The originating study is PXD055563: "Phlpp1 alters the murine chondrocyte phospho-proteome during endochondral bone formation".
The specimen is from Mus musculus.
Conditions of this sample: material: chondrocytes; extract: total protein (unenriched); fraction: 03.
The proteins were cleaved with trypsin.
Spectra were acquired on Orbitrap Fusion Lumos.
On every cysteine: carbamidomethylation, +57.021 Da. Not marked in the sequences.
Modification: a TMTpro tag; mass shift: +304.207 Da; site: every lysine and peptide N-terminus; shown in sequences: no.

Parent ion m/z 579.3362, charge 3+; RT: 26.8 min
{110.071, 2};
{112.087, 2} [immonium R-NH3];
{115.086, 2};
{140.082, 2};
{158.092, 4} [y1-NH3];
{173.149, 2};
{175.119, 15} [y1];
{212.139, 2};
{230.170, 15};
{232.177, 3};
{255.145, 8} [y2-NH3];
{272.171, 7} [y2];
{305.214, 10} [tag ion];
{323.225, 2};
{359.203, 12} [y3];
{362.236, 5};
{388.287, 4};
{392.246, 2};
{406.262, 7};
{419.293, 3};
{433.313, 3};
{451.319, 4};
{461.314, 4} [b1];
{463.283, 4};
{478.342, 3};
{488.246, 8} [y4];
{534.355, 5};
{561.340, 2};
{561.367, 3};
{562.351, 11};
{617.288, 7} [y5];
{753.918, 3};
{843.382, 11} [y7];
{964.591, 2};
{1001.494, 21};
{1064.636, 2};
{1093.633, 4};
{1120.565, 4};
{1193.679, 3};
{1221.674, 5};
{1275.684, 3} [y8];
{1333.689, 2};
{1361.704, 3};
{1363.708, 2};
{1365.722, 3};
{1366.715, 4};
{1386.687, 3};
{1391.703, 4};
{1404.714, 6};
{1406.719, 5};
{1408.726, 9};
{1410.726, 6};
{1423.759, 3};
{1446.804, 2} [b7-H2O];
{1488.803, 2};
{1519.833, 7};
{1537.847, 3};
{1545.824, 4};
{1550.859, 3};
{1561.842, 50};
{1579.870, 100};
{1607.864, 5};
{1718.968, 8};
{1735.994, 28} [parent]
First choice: RKPEEESPR - 0.99
Calculated monoisotopic mass: 1734.9874 Da
Intensity explained: 25%
Bonds covered: 7 of 8
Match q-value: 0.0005
Protein: Nuclear autoantigenic sperm protein (Nasp, Q99MD9)
Protein's organism: Mus musculus
Neutral mass: 1734.987 Da
Residues the ladder does not order: P3-E4